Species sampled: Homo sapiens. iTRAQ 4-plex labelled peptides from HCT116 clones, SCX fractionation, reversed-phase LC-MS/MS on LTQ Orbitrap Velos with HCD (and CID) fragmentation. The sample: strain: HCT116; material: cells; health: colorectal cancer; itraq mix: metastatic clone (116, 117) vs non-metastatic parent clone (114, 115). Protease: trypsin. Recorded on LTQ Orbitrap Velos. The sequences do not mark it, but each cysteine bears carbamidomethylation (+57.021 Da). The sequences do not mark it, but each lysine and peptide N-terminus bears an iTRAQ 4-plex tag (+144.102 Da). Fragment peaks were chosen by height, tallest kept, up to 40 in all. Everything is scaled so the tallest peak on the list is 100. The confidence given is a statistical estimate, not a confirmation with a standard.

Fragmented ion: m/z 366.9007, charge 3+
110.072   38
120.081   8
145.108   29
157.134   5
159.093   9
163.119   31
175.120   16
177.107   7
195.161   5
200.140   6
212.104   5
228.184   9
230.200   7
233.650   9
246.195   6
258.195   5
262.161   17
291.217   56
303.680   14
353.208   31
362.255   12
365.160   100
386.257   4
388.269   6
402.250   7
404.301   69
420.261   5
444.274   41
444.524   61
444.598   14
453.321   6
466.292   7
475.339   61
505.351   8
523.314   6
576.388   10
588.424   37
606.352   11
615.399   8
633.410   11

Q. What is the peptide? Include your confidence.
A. AHLGTALK - 99%

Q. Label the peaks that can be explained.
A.
mz,ion
110.072,immonium H
145.108,tag ion
177.107,b2 2+
233.650,b3 2+
262.161,b4 2+
291.217,y1
303.680,b5-H2O 2+
353.208,b2
404.301,y2
466.292,b3
475.339,y3
523.314,b4
576.388,y4
606.352,b5-H2O
615.399,y5-H2O
633.410,y5

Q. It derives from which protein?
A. Small ribosomal subunit protein uS12 (RPS23, P62266), residues 30 to 37.